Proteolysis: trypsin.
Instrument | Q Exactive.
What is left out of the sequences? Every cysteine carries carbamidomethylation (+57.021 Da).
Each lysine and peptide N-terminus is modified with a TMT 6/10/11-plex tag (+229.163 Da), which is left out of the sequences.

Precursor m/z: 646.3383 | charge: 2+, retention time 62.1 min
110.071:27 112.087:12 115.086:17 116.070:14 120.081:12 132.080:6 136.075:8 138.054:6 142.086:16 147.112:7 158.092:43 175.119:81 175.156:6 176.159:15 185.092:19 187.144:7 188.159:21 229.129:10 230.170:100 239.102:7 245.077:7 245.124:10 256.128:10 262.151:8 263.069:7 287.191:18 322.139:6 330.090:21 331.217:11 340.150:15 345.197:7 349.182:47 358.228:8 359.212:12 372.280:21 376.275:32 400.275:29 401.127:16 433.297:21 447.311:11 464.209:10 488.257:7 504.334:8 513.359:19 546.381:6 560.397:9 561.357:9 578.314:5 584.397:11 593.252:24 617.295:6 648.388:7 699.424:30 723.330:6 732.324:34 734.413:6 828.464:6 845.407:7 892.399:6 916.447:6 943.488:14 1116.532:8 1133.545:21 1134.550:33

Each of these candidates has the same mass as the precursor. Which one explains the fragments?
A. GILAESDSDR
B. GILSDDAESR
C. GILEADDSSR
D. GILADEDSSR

Answer: D, GILADEDSSR.

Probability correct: 99%
Marked peaks: 175.119 (y(1)), 262.151 (y(2)), 349.182 (y(3)), 464.209 (y(4)), 593.252 (y(5)), 892.399 (y(8)), 287.191 (b(1)), 400.275 (b(2)), 513.359 (b(3)), 584.397 (b(4)), 699.424 (b(5)), 828.464 (b(6)), 943.488 (b(7)), 158.092 (y(1)-NH3), 245.124 (y(2)-NH3), 372.280 (a(2)), 112.087 (R-NH3 immonium), 230.170 (whole tag)